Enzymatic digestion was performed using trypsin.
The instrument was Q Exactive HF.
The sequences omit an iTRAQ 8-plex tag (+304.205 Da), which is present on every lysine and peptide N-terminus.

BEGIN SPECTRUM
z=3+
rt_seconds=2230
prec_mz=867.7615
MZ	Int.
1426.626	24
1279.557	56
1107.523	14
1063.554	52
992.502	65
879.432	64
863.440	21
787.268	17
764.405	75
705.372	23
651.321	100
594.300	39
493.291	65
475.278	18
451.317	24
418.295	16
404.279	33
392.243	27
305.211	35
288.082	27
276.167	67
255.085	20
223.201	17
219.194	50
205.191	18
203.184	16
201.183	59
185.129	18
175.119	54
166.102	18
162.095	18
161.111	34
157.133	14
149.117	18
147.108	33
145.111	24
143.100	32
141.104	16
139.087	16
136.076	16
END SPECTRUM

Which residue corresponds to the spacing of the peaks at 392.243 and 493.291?
The two peaks differ by 101.048; this matches threonine (T), residue mass 101.048.

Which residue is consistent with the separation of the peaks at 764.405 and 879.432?
With a residue mass of 115.027, aspartate (D) matches the gap of 115.027.

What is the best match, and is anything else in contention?
1) STPDGTENGDFLALDLGGTNFR | 0.99

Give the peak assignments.
175.12  y1
594.30  y5
651.32  y6
764.41  y7
879.43  y8
1063.55  y10
392.24  b1
493.29  b2
705.37  b4
863.44  b6
475.28  b2-H2O
157.13  int(LA-CO)
185.13  int(LA)
305.21  whole tag

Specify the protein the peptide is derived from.
hexokinase (A0A3Q1FQF1), residues 518 to 539.

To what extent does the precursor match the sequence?
The m/z calculates to 867.7627, so the error is -1.3 ppm.

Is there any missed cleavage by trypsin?
No missed sites.